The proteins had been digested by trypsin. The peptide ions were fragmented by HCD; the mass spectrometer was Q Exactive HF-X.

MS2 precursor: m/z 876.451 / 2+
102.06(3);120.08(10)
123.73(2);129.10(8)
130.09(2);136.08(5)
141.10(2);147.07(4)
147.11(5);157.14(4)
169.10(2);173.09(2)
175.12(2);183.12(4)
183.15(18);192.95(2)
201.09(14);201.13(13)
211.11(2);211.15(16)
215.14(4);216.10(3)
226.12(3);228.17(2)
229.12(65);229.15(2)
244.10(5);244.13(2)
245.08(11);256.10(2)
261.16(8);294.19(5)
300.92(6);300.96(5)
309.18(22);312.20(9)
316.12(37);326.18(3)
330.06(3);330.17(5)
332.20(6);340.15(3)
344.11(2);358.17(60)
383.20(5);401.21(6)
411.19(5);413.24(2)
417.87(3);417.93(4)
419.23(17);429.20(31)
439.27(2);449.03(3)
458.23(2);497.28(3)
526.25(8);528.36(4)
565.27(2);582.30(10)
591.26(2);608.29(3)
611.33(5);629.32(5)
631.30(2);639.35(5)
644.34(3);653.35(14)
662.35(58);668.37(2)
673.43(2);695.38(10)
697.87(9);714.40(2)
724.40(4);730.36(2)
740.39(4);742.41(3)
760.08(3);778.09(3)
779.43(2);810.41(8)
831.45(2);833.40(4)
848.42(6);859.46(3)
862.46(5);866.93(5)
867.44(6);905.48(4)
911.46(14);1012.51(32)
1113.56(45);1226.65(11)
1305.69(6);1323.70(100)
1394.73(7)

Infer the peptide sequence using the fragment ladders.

The precursor's neutral mass is 1750.887 Da, given m/z 876.451 and charge 2+.

y ions in order from the C-terminus, measured from water plus a proton (19.018):
y1 147.11: +128.09 = K
y2 261.16: +114.05 = N
y3 332.20: +71.04 = A
y4 419.23: +87.03 = S
y5 582.30: +163.07 = Y
y6 695.38: +113.08 = L/I
y7 810.41: +115.03 = D
y8 911.46: +101.05 = T
y9 1012.51: +101.05 = T
y10 1113.56: +101.05 = T
y11 1226.65: +113.09 = L/I
y12 1323.70: +97.05 = P
y13 1394.73: +71.03 = A
What is left from the last y ion to MH+: 357.16 = a gap that this step does not resolve

b series, N-terminal residue first, counted from a proton (1.007):
b2 229.12: +228.11 = possibly D + L/I, or E + V, or M + P
b3 358.17: +129.05 = E
b4 429.20: +71.03 = A
b6 639.35: +210.15 = possibly L/I + P
b7 740.39: +101.04 = T

Result: [gap 228.11]EAPLTTTDLYSANK, incomplete where a mass is shown. Leu and Ile weigh the same, so both are written L.

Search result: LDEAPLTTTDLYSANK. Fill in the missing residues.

LD accounts for the 228.11 gap (calc. 228.111).
Peptide mass: 1750.863 Da (calculated).

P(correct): 0.99
Labelled peaks: 147.11 = y_1, 261.16 = y_2, 332.20 = y_3, 419.23 = y_4, 582.30 = y_5, 695.38 = y_6, 810.41 = y_7, 911.46 = y_8, 1012.51 = y_9, 1113.56 = y_10, 1226.65 = y_11, 1323.70 = y_12, 662.35 = y_12^2, 1394.73 = y_13, 697.87 = y_13^2, 229.12 = b_2, 358.17 = b_3, 429.20 = b_4, 639.35 = b_6, 740.39 = b_7, 129.10 = y_1-H2O, 130.09 = y_1-NH3, 244.13 = y_2-NH3, 565.27 = y_5-NH3, 1305.69 = y_12-H2O, 653.35 = y_12-H2O^2, 211.11 = b_2-H2O, 340.15 = b_3-H2O, 411.19 = b_4-H2O, 201.13 = a_2, 330.17 = a_3, 401.21 = a_4, 141.10 = internal AP-CO, 169.10 = internal AP, 173.09 = internal EA-CO, 183.15 = internal PL-CO, 201.09 = internal EA, 211.15 = internal PL, 215.14 = internal LT, 245.08 = internal DE, 294.19 = internal PLT-H2O, 312.20 = internal PLT, 316.12 = internal DEA, 413.24 = internal PLTT, 629.32 = internal PLTTTD, 102.06 = immonium E, 136.08 = immonium Y